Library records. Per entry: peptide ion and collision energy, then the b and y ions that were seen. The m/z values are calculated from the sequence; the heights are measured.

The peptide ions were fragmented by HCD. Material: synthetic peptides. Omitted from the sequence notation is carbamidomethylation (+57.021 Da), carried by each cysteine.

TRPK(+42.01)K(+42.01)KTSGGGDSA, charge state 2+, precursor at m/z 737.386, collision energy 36
    [177.087, 24] y_2
    [258.156, 54] b_2
    [292.114, 3] y_3
    [462.785, 5] b_7^2
    [463.178, 4] y_6
    [525.314, 33] b_4
    [550.210, 4] y_7
    [563.322, 4] b_10^2
    [591.833, 11] b_11^2
    [608.812, 13] y_12^2
    [649.347, 100] b_12^2
    [651.258, 4] y_8
    [692.863, 23] b_13^2
    [695.420, 32] b_5
    [779.353, 4] y_9
    [823.515, 56] b_6
    [924.562, 22] b_7
    [1011.595, 10] b_8
    [1068.616, 6] b_9
    [1125.637, 14] b_10
    [1182.659, 6] b_11
    [1216.617, 20] y_12
    [1297.686, 13] b_12

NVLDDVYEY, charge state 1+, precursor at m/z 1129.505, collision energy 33
    [182.081, 3] y_1
    [214.119, 100] b_2
    [311.124, 5] y_2
    [327.203, 48] b_3
    [442.230, 21] b_4
    [474.187, 4] y_3
    [557.257, 67] b_5
    [656.325, 30] b_6
    [819.388, 7] b_7
    [948.431, 6] b_8

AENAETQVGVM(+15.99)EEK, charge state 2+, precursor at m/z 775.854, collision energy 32
    [147.113, 8] y_1
    [201.087, 53] b_2
    [276.155, 15] y_2
    [315.130, 77] b_3
    [386.167, 30] b_4
    [405.198, 9] y_3
    [468.229, 2] y_8^2
    [515.210, 11] b_5
    [518.753, 2] y_9^2
    [552.233, 41] y_4
    [616.257, 7] b_6
    [651.302, 11] y_5
    [708.323, 100] y_6
    [744.316, 4] b_7
    [807.392, 56] y_7
    [843.384, 4] b_8
    [900.406, 3] b_9
    [935.450, 22] y_8
    [1036.498, 73] y_9
    [1165.541, 33] y_10
    [1236.578, 16] y_11
    [1350.621, 9] y_12